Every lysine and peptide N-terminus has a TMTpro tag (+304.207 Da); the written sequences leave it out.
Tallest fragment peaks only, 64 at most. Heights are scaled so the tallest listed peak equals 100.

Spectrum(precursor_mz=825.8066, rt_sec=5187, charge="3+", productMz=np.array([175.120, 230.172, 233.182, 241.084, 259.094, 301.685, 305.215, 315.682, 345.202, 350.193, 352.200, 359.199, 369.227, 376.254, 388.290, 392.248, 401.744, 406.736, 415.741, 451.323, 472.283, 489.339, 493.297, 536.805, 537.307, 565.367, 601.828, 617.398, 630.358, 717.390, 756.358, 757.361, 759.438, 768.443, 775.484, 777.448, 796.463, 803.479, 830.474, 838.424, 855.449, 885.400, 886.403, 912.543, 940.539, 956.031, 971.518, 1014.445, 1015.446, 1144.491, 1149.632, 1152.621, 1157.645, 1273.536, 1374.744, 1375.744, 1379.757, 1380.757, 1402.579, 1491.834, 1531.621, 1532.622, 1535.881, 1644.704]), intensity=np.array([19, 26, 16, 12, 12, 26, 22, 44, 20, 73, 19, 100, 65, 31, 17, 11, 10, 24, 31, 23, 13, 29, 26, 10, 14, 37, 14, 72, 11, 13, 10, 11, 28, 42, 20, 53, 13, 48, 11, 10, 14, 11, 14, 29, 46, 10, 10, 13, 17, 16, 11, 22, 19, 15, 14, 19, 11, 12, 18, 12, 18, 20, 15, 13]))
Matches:
* ALQWHPDKNPDNK (very high)
Modifications: only the fixed ones | Theoretical neutral mass: 2474.3852 Da | Matched intensity: 36% | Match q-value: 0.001 | Observed mass: 2474.398 Da | Order not shown by the fragments: P6-D7, K8-N9, P10-D11
Fragment ions:
b3	617.398
y4	777.448
b4	803.479
b5	940.539
y8^2	768.443
y2	565.367
b1	376.254
a5	912.543
b2	489.339
y4-H2O	759.438
y1	451.323
cleaved tag	305.215
b7	1152.621
a4	775.484
y8	1535.881
internal PDKNPD	971.518
b11^2	956.031

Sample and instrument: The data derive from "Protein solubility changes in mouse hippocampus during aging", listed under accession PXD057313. organism=Mus musculus. Sample details: run type: fraction series; material: hippocampus; fraction: 12. Digestion enzyme: trypsin. Note that the data were acquired on Orbitrap Exploris 480 with HCD fragmentation.